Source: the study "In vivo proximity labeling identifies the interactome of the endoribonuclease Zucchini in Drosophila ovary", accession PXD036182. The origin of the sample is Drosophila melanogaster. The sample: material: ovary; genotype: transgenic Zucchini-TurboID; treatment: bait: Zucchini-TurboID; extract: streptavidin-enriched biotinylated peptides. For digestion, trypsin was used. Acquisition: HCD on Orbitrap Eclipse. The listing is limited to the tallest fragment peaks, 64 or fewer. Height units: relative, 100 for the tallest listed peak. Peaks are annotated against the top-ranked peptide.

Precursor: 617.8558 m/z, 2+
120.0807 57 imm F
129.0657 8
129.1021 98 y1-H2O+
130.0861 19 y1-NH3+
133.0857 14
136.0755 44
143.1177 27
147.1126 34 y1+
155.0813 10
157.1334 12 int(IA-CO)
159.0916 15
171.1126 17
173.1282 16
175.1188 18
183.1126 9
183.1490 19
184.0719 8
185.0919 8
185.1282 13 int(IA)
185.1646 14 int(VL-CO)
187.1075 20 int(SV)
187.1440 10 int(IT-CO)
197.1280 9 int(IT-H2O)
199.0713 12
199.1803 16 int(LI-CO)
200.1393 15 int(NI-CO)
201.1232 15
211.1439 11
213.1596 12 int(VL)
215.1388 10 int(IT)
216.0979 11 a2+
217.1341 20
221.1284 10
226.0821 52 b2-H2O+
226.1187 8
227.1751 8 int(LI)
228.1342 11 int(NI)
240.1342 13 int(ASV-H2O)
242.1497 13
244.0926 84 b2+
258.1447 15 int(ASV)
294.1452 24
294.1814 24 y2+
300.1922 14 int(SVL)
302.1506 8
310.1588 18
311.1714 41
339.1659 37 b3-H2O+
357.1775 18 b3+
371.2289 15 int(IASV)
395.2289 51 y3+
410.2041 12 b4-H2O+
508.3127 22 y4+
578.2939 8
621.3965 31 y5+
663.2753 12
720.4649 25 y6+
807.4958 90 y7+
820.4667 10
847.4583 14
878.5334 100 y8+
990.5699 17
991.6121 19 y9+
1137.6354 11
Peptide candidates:
1. ENIASVLITFK: 0.99
Modifications: none; Monoisotopic mass: 1233.6969 Da; Mass error: +0.1 ppm; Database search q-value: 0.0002; Protein: Glucose-6-phosphate 1-dehydrogenase (G6pd, P12646); Measured neutral mass: 1233.697 Da